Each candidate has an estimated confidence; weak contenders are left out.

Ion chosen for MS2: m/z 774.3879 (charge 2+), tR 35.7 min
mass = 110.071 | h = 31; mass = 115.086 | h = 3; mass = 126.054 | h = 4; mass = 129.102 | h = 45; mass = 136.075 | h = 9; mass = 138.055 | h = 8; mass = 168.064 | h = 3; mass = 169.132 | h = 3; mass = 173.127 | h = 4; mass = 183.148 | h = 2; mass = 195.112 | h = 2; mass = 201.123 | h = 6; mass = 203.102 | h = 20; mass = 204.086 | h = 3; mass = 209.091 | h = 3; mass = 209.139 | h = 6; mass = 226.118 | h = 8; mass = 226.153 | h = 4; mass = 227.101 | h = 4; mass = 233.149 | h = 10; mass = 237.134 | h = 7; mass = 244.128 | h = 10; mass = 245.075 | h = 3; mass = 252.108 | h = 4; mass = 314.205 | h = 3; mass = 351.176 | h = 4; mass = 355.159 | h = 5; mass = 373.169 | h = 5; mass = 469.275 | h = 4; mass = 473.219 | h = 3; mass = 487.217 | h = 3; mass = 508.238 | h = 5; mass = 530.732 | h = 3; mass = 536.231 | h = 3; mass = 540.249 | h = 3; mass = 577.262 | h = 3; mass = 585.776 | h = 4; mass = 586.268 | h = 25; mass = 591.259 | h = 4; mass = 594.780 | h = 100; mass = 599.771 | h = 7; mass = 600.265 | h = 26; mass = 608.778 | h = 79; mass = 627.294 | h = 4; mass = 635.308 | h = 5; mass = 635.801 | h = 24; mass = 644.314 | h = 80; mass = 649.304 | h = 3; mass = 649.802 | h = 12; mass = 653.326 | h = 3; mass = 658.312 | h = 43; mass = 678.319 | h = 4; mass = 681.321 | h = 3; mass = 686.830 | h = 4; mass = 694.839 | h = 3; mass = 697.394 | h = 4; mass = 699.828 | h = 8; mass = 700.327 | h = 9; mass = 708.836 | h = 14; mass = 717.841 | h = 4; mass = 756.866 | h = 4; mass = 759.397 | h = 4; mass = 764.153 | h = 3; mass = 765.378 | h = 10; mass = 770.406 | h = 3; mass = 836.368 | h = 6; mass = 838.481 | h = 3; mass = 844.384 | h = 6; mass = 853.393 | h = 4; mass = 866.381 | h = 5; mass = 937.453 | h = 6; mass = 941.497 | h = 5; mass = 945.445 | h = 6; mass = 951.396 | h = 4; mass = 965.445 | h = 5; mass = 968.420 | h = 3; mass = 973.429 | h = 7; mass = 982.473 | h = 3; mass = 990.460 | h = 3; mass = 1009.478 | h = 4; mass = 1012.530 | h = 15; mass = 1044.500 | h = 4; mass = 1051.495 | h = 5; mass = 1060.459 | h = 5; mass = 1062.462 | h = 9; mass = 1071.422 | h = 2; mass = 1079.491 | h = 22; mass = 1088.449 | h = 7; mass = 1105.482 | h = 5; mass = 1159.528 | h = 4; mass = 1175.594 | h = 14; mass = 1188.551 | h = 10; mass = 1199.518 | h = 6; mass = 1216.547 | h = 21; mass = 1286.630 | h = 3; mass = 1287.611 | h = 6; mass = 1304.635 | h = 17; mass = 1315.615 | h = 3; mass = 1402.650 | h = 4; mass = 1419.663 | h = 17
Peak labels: 110.071: immonium H, 136.075: immonium Y, 173.127: int(VT-28), 201.123: int(VT), 209.139: int(HV-28), 226.118: b_2-18, 227.101: b_2-17, 233.149: y_2, 237.134: int(HV), 244.128: b_2, 245.075: int(DE), 252.108: int(NH), 314.205: y_3-18, 351.176: int(VNH), 355.159: b_3-18, 373.169: b_3, 469.275: y_4, 508.238: a_4, 536.231: b_4, 540.249: b_9^2, 599.771: b_10-18^2, 600.265: b_10-17^2, 608.778: b_10^2, 644.314: y_11-17^2, 649.304: b_11-18^2, 649.802: b_11-17^2, 658.312: b_11^2, 699.828: b_12-18^2, 700.327: b_12-17^2, 708.836: b_12^2, 765.378: precursor-18^2, 838.481: y_7, 866.381: b_7, 937.453: a_8, 941.497: y_8, 965.445: b_8, 1012.530: y_9, 1051.495: a_9, 1062.462: b_9-17, 1079.491: b_9, 1175.594: y_10, 1188.551: a_10, 1199.518: b_10-17, 1216.547: b_10, 1286.630: y_11-18, 1287.611: y_11-17, 1304.635: y_11, 1315.615: b_11, 1419.663: y_12
Rank 1: KDEYACRVNHVTL (0.99)
Chemical formula: C66H106N20O21S | Theoretical neutral mass: 1546.7562 Da | Mass error: +3.3 ppm | Explained intensity: 60% | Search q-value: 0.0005 | Protein's organism: Homo sapiens | Precursor neutral mass: 1546.761 Da

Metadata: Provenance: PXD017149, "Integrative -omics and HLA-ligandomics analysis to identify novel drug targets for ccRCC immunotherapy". The analysed material came from Homo sapiens. Sample conditions: material: tumor tissue; clinical group: clear cell renal cell carcinoma; extract: HLA class II peptides (Tü39 and L243 immunoprecipitation). Enzyme field: none; sample not digested. Note that the data were acquired on LTQ Orbitrap with HCD fragmentation.